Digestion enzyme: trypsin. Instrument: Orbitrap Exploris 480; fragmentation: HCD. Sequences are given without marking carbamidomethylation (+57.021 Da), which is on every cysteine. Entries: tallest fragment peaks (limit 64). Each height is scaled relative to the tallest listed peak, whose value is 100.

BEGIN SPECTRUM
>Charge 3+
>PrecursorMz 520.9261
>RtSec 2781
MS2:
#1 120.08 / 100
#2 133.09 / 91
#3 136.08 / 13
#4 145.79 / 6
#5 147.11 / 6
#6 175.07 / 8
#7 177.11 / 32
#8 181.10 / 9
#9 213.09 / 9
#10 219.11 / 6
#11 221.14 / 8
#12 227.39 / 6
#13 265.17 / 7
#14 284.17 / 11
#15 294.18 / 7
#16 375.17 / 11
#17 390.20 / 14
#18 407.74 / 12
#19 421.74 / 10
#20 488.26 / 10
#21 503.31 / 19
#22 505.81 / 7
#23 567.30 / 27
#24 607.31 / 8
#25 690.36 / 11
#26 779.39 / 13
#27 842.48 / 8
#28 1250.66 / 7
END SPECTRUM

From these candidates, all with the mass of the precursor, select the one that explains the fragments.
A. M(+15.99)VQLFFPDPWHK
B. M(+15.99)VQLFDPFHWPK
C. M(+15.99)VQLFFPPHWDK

Choice A (M(+15.99)VQLFFPDPWHK).

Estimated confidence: near certain
Ion assignments: immonium F = 120.08; y1 = 147.11; int PD = 213.09; a2 = 219.11; y2 = 284.17; b3 = 375.17; y6 2+ = 390.20; b4 = 488.26; y4 = 567.30; y6 = 779.39